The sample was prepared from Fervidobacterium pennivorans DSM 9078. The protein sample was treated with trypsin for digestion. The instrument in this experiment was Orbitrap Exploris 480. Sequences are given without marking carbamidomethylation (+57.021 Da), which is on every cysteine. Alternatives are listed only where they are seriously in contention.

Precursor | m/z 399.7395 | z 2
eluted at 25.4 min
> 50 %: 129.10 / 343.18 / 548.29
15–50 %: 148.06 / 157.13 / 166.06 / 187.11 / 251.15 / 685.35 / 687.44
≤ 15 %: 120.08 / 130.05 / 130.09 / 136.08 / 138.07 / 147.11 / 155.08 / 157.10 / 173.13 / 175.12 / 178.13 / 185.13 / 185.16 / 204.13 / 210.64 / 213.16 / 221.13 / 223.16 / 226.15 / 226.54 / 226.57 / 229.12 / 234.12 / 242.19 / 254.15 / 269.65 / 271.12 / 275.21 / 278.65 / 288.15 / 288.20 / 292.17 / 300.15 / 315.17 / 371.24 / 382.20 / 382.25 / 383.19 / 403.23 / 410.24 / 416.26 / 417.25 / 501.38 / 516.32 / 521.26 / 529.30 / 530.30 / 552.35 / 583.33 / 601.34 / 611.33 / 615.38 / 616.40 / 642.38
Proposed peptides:
1. GVIKPGVE (55%)
Fragment assignments: 148.06 y_1, 529.30 y_5, 642.38 y_6, 157.10 b_2, 552.35 b_6, 130.05 y_1-H2O, 229.12 y_2-H2O, 383.19 y_4-H2O, 129.10 a_2, 242.19 a_3, 254.15 internal PGV